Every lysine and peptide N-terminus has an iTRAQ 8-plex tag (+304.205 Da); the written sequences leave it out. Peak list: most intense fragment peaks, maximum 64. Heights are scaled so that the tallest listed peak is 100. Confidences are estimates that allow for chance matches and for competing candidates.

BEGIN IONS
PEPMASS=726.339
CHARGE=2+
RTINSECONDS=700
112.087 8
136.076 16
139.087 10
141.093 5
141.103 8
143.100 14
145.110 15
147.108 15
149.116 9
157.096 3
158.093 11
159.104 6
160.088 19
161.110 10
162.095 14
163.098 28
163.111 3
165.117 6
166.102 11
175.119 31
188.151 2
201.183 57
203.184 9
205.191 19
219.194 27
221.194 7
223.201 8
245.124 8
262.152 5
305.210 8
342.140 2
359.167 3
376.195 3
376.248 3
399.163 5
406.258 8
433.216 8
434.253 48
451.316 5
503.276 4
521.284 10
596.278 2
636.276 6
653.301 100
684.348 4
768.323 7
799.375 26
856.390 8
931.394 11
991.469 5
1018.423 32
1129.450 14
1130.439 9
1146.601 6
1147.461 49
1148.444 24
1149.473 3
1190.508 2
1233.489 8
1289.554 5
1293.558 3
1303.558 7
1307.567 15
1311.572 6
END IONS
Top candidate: ESYDGYGNSR (confidence 0.99)
Calculated monoisotopic mass: 1450.6631 Da
Intensity explained: 44%
Bond coverage: 9 of 9
Protein match: RNA binding motif protein X-linked (A0A3Q1ELW0)
Position in protein: 280-289
Measured neutral mass: 1450.663 Da
Order not shown by the fragments: none
Annotation:
  175.119 y1+ +R
  262.152 y2+ +S
  376.195 y3+ +N
  433.216 y4+ +G
  596.278 y5+ +Y
  653.301 y6+ +G
  768.323 y7+ +D
  931.394 y8+ +Y
  1018.423 y9+ +S
  434.253 b1+ +E
  521.284 b2+ +S
  684.348 b3+ +Y
  799.375 b4+ +D
  856.390 b5+ +G
  1190.508 b8+ +YGN
  158.093 y1-NH3+
  245.124 y2-NH3+
  359.167 y3-NH3+
  636.276 y6-NH3+
  503.276 b2-H2O+
  406.258 a1+
  112.087 immonium R-NH3
  136.076 immonium Y
  305.210 intact tag

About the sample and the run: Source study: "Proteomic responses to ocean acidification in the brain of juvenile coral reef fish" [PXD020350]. The specimen is from Acanthochromis polyacanthus. Sample details: material: whole brain; time: juvenile, 5 weeks old; extract: protein, tryptic peptides, SCX fractionated; mixed channels: control and elevated CO2 (short-term, long-term, inter-generational) for sensitive and tolerant parental phenotypes. The protein sample was treated with trypsin for digestion. The experiment used Q Exactive HF as its mass spectrometer.